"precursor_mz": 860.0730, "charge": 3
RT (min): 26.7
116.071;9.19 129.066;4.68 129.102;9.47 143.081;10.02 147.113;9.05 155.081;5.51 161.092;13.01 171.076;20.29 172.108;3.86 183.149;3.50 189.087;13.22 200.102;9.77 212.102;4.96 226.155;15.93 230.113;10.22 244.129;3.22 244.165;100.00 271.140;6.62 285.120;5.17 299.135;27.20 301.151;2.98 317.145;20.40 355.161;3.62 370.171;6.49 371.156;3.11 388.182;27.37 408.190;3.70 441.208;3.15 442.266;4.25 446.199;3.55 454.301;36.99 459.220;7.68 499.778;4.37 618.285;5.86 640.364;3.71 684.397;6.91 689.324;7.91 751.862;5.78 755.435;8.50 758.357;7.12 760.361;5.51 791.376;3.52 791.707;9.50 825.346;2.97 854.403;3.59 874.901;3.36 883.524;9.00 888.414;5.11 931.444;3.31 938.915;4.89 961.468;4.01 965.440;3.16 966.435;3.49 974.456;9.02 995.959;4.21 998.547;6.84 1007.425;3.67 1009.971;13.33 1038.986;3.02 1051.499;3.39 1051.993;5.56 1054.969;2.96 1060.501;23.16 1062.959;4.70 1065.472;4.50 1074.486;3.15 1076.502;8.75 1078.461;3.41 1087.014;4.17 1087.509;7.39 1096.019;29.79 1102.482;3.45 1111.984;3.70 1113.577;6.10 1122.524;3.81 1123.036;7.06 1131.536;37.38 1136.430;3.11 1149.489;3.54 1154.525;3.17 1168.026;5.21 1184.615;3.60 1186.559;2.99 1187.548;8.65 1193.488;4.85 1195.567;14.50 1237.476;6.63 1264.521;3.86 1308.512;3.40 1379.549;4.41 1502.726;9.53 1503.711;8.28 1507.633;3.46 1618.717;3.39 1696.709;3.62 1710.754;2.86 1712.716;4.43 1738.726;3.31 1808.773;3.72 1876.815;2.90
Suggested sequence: STQAATASSRN[Deamidated]SC[Carbamidomethyl]AADDKATEPLPK, 99%
Chemical formula: C103H172N32O43S | Error: -0.2 ppm | Intensity explained: 75% | Bonds covered: 17 of 24 | Order not shown by the fragments: S1-T2, S8-R10, S12-A14, T20-E21, P22-L23
Fragment ions: y1-18 = 129.102, int(AA) = 143.081, y1 = 147.113, a2 = 161.092, b2-18 = 171.076, int(QA-28) = 172.108, b2 = 189.087, int(QA) = 200.102, int(TQ-18) = 212.102, y2-18 = 226.155, int(TQ) = 230.113, int(DK) = 244.129, y2 = 244.165, int(QAA) = 271.140, b3-18 = 299.135, int(TQA) = 301.151, b3 = 317.145, b4-18 = 370.171, b4-17 = 371.156, b4 = 388.182, b5-18 = 441.208, y8(2+) = 442.266, int(SSRN[Deamidated]) = 446.199, y4 = 454.301, b5 = 459.220, y9(2+) = 499.778, y6 = 684.397, y14(2+) = 751.862, y7 = 755.435, prec-17(3+) = 854.403, y8 = 883.524, b19-18(2+) = 938.915, b10 = 961.468, y18(2+) = 974.456, y9 = 998.547, y19(2+) = 1009.971, y20-18(2+) = 1051.499, y20-17(2+) = 1051.993, y20(2+) = 1060.501, b21(2+) = 1062.959, b11 = 1076.502, y21-18(2+) = 1087.014, y21-17(2+) = 1087.509, y21(2+) = 1096.019, b22-18(2+) = 1102.482, y10 = 1113.577, y22-18(2+) = 1122.524, y22(2+) = 1131.536, b23(2+) = 1168.026, y11 = 1184.615, y23-18(2+) = 1186.559, y23(2+) = 1195.567, y14 = 1502.726, b19-18 = 1876.815

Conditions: Organism of origin: Homo sapiens. Recorded for this sample: clinical group: histologically normal; time: adult; material: pancreas; extract: basic reversed-phase peptide fractionation; method: basic reversed-phase fractionation, LTQ Orbitrap Elite; fraction: 12. Tandem mass spectra were obtained by HCD.